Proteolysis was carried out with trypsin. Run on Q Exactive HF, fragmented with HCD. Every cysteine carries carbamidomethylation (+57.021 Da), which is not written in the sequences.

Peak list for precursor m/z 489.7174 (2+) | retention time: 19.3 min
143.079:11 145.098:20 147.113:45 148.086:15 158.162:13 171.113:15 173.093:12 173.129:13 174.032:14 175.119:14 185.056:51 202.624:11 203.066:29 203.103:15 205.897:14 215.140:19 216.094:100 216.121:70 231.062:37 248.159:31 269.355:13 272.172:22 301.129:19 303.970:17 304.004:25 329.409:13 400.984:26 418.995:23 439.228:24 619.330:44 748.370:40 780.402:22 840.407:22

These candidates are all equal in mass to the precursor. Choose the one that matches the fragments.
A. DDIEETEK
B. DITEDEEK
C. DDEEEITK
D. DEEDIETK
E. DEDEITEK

It's C: DDEEEITK. b and y ions that find a matching peak: 3 for A, 1 for B, 5 for C, 2 for D and 2 for E.

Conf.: highly likely, 95%
Matched peaks: {"y1": 147.113, "y2": 248.159, "y5": 619.330, "y6": 748.370, "b2": 231.062, "a2": 203.066}